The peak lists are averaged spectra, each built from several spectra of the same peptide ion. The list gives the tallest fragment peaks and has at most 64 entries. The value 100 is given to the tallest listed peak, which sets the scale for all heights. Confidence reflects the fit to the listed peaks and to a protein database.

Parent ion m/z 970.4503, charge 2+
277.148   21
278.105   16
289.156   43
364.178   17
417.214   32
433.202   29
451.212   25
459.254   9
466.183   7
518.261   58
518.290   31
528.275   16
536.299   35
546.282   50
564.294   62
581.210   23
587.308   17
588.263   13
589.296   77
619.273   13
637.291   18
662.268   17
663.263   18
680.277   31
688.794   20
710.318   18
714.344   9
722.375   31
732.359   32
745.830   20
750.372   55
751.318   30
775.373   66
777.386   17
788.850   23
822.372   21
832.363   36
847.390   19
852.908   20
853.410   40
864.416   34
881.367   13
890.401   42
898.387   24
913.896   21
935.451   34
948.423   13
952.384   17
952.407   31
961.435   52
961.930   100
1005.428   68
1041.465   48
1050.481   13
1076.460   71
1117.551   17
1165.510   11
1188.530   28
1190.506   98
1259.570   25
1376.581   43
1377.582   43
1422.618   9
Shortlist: {"LYSSLWNADDWATQGGR": "99%"}
Mods: none; Formula: C86H122N24O28; Theoretical neutral mass: 1938.8860 Da; Order not shown by the fragments: G15-R17
Annotated peaks: {"289.16": "y3", "417.21": "y4", "518.26": "y5", "589.30": "y6", "775.37": "y7", "890.40": "y8", "1005.43": "y9", "1076.46": "y10", "1190.51": "y11", "1376.58": "y12", "688.79": "y12²⁺", "788.85": "y14²⁺", "832.36": "y15²⁺", "913.90": "y16²⁺", "277.15": "b2", "364.18": "b3", "451.21": "b4", "564.29": "b5", "750.37": "b6", "864.42": "b7", "935.45": "b8", "1050.48": "b9", "1165.51": "b10", "1422.62": "b12", "680.28": "y12-NH3²⁺", "433.20": "b4-H2O", "546.28": "b5-H2O", "732.36": "b6-H2O", "847.39": "b7-NH3", "536.30": "a5", "722.38": "a6", "961.44": "p-H2O²⁺", "961.93": "p-NH3²⁺", "1377.58": "y12 iso1"}

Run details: This one is from Zea mays. These are CID spectra.